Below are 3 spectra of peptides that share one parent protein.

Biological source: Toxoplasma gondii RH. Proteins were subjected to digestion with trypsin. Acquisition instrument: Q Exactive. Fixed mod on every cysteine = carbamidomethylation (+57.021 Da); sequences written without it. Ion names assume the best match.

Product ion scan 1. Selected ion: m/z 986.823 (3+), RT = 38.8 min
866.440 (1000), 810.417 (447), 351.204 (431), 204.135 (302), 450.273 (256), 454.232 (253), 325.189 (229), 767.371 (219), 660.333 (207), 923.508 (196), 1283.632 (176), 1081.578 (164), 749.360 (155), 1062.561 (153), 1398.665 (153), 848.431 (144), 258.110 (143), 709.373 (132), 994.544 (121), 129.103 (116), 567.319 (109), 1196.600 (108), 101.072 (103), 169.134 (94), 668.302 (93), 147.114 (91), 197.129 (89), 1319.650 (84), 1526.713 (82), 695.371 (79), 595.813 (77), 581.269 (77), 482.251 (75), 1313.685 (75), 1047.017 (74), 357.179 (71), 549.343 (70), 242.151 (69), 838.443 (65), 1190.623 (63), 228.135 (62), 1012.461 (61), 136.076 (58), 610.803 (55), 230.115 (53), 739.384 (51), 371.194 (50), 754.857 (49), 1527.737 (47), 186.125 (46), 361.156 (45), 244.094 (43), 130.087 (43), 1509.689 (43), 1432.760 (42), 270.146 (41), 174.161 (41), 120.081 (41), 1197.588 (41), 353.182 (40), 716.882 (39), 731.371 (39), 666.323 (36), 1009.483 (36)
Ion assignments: 147.114 -> y1 +K | 204.135 -> y2 +G | 351.204 -> y3 +F | 450.273 -> y4 +V | 549.343 -> y5 +V | 709.373 -> y6 +C | 810.417 -> y7 +T | 923.508 -> y8 +I | 994.544 -> y9 +A | 1081.578 -> y10 +S | 1196.600 -> y11 +D | 1283.632 -> y12 +S | 1398.665 -> y13 +D | 1526.713 -> y14 +Q | 1047.017 -> y19²⁺ | 581.269 -> b5 | 668.302 -> b6 +S | 767.371 -> b7 +V | 866.440 -> b8 +V | 482.251 -> b9²⁺ +P | 1062.561 -> b10 +V | 1190.623 -> b11 +Q | 595.813 -> b11²⁺ | 1319.650 -> b12 +E | 660.333 -> b12²⁺ | 1432.760 -> b13 +L | 716.882 -> b13²⁺ | 129.103 -> y1-H2O | 130.087 -> y1-NH3 | 186.125 -> y2-H2O | 1509.689 -> y14-NH3 | 754.857 -> y14-H2O²⁺ | 749.360 -> b7-H2O | 848.431 -> b8-H2O | 1009.483 -> b19-H2O²⁺ | 838.443 -> a8 | 169.134 -> internal-VP-CO | 197.129 -> internal-VP | 228.135 -> internal-VQ | 230.115 -> internal-QE-CO | 242.151 -> internal-LQ | 244.094 -> internal-DQ | 258.110 -> internal-QE | 325.189 -> internal-PVQ | 353.182 -> internal-QEL-H2O | 357.179 -> internal-LDQ | 361.156 -> internal-TCV | 371.194 -> internal-QEL | 454.232 -> internal-PVQE | 567.319 -> internal-PVQEL | 695.371 -> internal-PVQELQ | 101.072 -> imm(Q) | 120.081 -> imm(F)
Call: SLDQHSVVPVQELQDSDSAITCVVFGK - firm

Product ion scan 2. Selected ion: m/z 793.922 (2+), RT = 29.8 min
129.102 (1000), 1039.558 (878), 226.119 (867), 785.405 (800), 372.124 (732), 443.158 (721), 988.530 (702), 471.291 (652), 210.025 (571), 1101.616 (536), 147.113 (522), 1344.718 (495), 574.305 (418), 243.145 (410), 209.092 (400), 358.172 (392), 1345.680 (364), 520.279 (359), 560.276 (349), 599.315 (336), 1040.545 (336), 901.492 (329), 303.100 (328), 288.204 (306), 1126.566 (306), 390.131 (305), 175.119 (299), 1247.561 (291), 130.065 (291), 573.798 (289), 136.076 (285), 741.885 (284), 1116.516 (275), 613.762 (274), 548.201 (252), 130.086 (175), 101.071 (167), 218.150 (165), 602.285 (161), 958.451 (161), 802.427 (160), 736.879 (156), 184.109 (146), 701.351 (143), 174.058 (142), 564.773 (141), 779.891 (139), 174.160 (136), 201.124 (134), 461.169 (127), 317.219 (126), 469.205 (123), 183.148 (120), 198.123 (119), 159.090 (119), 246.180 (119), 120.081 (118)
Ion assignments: 147.113 -> y1 +K | 246.180 -> y2 +V | 317.219 -> y3 +A | 802.427 -> y7 | 901.492 -> y8 +V | 988.530 -> y9 +S | 1101.616 -> y10 +L | 1344.718 -> y12 +DQ | 243.145 -> b2 +NK | 358.172 -> b3 +D | 599.315 -> b5 +QL | 785.405 -> b7 +SV | 129.102 -> y1-H2O | 130.086 -> y1-NH3 | 226.119 -> b2-NH3 | 469.205 -> b4-NH3 | 101.071 -> imm(Q)
Call: NKDQLSVDLQEAVK - firm

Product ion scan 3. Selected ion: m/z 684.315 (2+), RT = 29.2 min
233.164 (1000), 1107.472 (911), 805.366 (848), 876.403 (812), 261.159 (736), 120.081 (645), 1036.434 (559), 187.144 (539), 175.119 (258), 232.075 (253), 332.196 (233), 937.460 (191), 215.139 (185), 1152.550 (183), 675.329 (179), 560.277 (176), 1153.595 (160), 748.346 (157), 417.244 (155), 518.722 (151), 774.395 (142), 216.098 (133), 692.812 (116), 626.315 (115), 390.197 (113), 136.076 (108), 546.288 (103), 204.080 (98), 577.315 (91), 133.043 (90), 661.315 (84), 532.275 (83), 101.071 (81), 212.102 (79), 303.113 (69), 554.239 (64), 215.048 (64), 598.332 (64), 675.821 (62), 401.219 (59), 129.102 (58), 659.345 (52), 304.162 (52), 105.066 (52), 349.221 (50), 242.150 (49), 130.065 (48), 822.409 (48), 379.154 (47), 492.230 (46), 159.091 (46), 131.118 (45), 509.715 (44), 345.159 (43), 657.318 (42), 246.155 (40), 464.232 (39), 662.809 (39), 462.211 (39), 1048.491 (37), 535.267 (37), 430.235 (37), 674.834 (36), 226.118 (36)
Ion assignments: 175.119 -> y1 +R | 304.162 -> y2 +E | 417.244 -> y3 +L | 532.275 -> y4 +D | 661.315 -> y5 +E | 748.346 -> y6 +S | 805.366 -> y7 +G | 876.403 -> y8 +A | 1036.434 -> y9 +C | 518.722 -> y9²⁺ | 1107.472 -> y10 +A | 554.239 -> y10²⁺ | 261.159 -> b2 +FL | 332.196 -> b3 +A | 492.230 -> b4 +C | 509.715 -> y9-H2O²⁺ | 233.164 -> a2 | 464.232 -> a4 | 204.080 -> internal-AC-CO | 216.098 -> internal-AGS | 232.075 -> internal-AC | 303.113 -> internal-ACA | 345.159 -> internal-LAC | 120.081 -> imm(F) | 133.043 -> imm(C(cam))
Call: FLACAGSEDLER - firm

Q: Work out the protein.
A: Myosin F (BN1205_029490, B9QML2).